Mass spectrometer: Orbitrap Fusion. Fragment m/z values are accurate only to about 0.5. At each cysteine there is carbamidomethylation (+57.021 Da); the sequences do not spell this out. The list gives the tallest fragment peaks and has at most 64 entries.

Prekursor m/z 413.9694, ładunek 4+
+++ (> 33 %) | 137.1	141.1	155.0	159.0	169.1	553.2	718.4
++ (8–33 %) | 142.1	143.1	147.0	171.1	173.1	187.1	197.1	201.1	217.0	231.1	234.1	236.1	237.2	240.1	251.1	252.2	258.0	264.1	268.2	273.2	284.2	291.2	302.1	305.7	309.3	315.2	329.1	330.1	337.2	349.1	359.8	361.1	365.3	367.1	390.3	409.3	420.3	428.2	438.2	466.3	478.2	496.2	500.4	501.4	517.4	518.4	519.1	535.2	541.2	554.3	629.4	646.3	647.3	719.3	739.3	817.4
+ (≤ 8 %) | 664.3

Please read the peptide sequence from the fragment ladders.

Precursor m/z 413.9694, charge 4+, neutral mass 1651.848 Da.

y series, read from the C-terminus, beginning at water plus a proton (19.018):
y? 155.0: +136.0 = an unassigned stretch
y? 291.2: +136.2 = an unassigned stretch
y? 390.3: +99.1 = V
y? 518.4: +128.1 = K/Q
y? 647.3: +128.9 = E
y? 718.4: +71.1 = A
y? 817.4: +99.0 = V
Subtract the last y ion from the whole peptide (MH+): 835.5 = an unassigned stretch

b fragments, read from the N-terminus, starting with one proton (1.007):
b? 187.1: +186.1 = a gap (could be W, or A + D, or E + G, or S + V, in either order)
b? 302.1: +115.0 = D
b? 438.2: +136.1 = an unassigned stretch
b? 553.2: +115.0 = D
b? 739.3: +186.1 = a gap (could be W, or A + D, or E + G, or S + V, in either order)

From b 739.3, y 817.4 and the neutral mass: 97.2 = P

Partial sequence: {186.1}D{136.1}D{186.1}PVAE(K/Q)V{136.2}{136.0}.

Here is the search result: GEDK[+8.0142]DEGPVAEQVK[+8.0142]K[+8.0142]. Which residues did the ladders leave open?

GE accounts for the 186.1 gap (calc. 186.064).
K[+8.0142] accounts for the 136.1 gap (calc. 136.109).
EG accounts for the 186.1 gap (calc. 186.064).
K[+8.0142] accounts for the 136.2 gap (calc. 136.109).
K[+8.0142] accounts for the 136.0 gap (calc. 136.109).
The peptide's calculated mass is 1651.848 Da.

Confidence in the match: 0.99
Ion assignments:
137.1 → y1-H2O
155.0 → y1
159.0 → a2
169.1 → b2-H2O
187.1 → b2
273.2 → y2-H2O or y7+++
291.2 → y2
302.1 → b3
390.3 → y3
409.3 → y7++
438.2 → b4
518.4 → y4
535.2 → b5-H2O
553.2 → b5
554.3 → b5 13C
647.3 → y5
664.3 → b6-H2O
718.4 → y6
719.3 → y6 13C
739.3 → b7
817.4 → y7